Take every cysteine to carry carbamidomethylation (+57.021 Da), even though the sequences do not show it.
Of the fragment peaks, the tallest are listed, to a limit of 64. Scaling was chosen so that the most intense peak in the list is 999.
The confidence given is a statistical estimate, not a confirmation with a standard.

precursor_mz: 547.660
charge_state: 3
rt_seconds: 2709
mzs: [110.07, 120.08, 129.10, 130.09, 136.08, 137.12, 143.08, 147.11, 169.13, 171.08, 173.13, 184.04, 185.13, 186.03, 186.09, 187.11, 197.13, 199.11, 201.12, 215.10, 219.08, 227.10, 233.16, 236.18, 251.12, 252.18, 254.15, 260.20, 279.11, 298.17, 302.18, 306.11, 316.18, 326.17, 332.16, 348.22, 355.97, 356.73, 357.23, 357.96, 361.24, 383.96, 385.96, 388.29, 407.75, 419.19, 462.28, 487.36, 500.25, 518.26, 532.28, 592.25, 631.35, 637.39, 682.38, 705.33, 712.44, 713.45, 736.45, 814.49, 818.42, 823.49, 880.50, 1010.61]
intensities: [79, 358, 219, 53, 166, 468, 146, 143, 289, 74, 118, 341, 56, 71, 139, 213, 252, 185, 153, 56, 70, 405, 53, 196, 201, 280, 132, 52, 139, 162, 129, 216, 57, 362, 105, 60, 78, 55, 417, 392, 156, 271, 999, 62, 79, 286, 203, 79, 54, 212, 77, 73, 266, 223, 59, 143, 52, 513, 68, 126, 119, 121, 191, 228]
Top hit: LSAM[+15.9949]LVPVTPEVK[+8.0142]PK[+8.0142] (0.99)
Modifications: oxidation on M4, a heavy SILAC label on K13 and a heavy SILAC label on K15
Chemical formula: C62[13C]12H129N13[15N]4O21S
Calculated mass: 1639.9554 Da
Explained intensity: 36%
Residues whose order the peaks leave open: L1-S2, A3-M4, P7-V8, P10-E11, P14-K15
Explained peaks: 137.12 (y1-18); 173.13 (a2); 201.12 (b2); 252.18 (y2); 254.15 (b3-18); 298.17 (int. PVT); 306.11 (int. SAM[+15.9949]); 326.17 (int. PEV); 348.22 (y6-18^2); 357.23 (y6^2); 388.29 (y3); 407.75 (y7^2); 419.19 (b4); 462.28 (int. PEVK[+8.0142]); 487.36 (y4); 532.28 (b5); 631.35 (b6); 713.45 (y6); 814.49 (y7); 1010.61 (y9)

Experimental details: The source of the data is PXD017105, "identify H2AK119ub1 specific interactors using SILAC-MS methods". The sample was obtained from Homo sapiens. Experimental condition: strain: HEK293T; material: nuclear extract pull-down; extract: mononucleosome pull-down, in-gel digest; bait: H2AK119ub1 mononucleosome and unmodified H2A mononucleosome mixed. Proteins were proteolysed with trypsin. The fragmentation method was HCD, and the measurements were made on Q Exactive.